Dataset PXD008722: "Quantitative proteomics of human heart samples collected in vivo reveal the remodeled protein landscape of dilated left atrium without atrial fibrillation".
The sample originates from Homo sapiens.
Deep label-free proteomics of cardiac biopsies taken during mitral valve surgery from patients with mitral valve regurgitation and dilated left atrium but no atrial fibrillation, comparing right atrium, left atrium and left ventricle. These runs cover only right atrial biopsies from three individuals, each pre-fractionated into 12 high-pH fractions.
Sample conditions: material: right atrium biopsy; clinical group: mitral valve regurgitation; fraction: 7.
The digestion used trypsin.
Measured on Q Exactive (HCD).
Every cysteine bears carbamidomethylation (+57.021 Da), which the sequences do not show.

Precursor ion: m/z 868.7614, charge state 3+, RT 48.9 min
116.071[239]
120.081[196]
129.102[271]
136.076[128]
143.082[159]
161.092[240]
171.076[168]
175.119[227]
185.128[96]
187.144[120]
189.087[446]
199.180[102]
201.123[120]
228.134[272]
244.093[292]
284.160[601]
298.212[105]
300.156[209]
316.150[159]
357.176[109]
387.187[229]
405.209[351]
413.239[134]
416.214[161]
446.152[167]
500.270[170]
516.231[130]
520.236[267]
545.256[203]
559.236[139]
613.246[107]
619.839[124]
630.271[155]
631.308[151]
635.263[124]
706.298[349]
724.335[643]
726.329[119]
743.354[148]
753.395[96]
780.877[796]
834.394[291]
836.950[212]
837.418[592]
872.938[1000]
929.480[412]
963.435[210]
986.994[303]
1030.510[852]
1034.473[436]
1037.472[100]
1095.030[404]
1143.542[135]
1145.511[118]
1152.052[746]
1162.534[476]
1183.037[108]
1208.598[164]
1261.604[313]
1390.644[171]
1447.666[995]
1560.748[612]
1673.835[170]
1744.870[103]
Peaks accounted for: 161.09 a2, 171.08 b2-H2O, 175.12 y1, 185.13 IA internal, 189.09 b2, 228.13 IN internal, 244.09 NE internal, 284.16 b3-H2O, 298.21 IAI internal, 300.16 DIA internal, 316.15 SDI internal, 357.18 INE internal, 387.19 SDIA internal, 405.21 y3, 413.24 DIAI internal, 416.21 b4, 446.15 NESD internal, 520.24 y4, 545.26 b5, 631.31 y11++, 635.26 y5, 706.30 y6, 724.34 y13++, 780.88 y14++, 834.39 y7, 837.42 y15++, 872.94 y16++, 929.48 y17++, 963.44 y8, 986.99 y18++, 1030.51 y19++, 1034.47 y9, 1095.03 y20++, 1143.54 y21-NH3++, 1145.51 y10-NH3, 1152.05 y21++, 1162.53 y10, 1208.60 y22++, 1261.60 y11, 1390.64 y12, 1447.67 y13, 1560.75 y14, 1673.84 y15, 1744.87 y16
Top hit: STINESDIAILGEVQAEKADDTER (0.99)
Monoisotopic mass: 2603.2562 Da
Precursor error: +2.4 ppm
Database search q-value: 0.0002
Protein match: ABC-type organic anion transporter ABCA8 (ABCA8, O94911)
Protein positions: 794-817
Order taken from the database: S1-T2, T22-E23